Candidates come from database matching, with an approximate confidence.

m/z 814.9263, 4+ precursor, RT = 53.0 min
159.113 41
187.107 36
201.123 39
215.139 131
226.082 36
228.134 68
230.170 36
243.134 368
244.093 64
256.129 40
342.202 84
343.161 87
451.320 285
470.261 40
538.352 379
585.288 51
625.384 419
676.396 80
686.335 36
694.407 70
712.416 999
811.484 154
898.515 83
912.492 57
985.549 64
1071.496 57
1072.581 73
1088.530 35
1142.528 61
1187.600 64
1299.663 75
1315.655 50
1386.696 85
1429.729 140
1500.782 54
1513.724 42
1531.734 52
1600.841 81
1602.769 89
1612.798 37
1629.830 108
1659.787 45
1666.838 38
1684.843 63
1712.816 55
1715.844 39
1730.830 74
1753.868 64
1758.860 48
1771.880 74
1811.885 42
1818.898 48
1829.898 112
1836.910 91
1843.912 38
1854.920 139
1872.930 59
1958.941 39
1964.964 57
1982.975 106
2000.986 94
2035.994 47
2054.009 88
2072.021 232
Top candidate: IEVQDTSGGTTALRPSASTQALSSSVSSSK(+304.21) [99%]
Theoretical neutral mass: 3255.6755 Da; Bonds covered: 19 of 29; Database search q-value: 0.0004; Protein: DNA damage-binding protein 1 (Ddb1, Q9ESW0); Protein positions: 740-769; Protein's organism: Rattus norvegicus; Precursor neutral mass: 3255.676 Da
Explained peaks:
159.113 41 SV-CO internal
187.107 36 SV internal
201.123 39 LS internal
215.139 131 a2
226.082 36 unknown
228.134 68 VQ internal
230.170 36 unknown
243.134 368 b2
244.093 64 QD internal
256.129 40 PSA internal
342.202 84 b3
343.161 87 VQD internal
451.320 285 y1
470.261 40 b4
538.352 379 y2
585.288 51 b5
625.384 419 y3
676.396 80 unknown
686.335 36 b6
694.407 70 y4-H2O
712.416 999 y4
811.484 154 y5
898.515 83 y6
912.492 57 unknown
985.549 64 y7
1071.496 57 b11-H2O
1072.581 73 y8
1088.530 35 unknown
1142.528 61 b12-H2O
1187.600 64 unknown
1299.663 75 unknown
1315.655 50 unknown
1386.696 85 unknown
1429.729 140 b14
1500.782 54 unknown
1513.724 42 unknown
1531.734 52 unknown
1600.841 81 unknown
1602.769 89 unknown
1612.798 37 unknown
1629.830 108 unknown
1659.787 45 unknown
1666.838 38 b17-H2O
1684.843 63 b17
1712.816 55 unknown
1715.844 39 unknown
1730.830 74 unknown
1753.868 64 b18-H2O
1758.860 48 unknown
1771.880 74 b18
1811.885 42 unknown
1818.898 48 unknown
1829.898 112 unknown
1836.910 91 unknown
1843.912 38 unknown
1854.920 139 b19-H2O
1872.930 59 b19
1958.941 39 unknown
1964.964 57 unknown
1982.975 106 b20-H2O
2000.986 94 b20
2035.994 47 unknown
2054.009 88 b21-H2O
2072.021 232 b21

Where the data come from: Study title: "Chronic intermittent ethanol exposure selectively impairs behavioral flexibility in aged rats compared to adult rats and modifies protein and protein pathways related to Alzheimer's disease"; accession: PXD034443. Sample source (organism): Rattus norvegicus. Conditions of this sample: material: hippocampus; time: young adult (8 weeks old at start); tmt mix: ethanol gavage and water gavage rats; fraction: 18. The protein sample was treated with trypsin for digestion. Spectra from Q Exactive HF.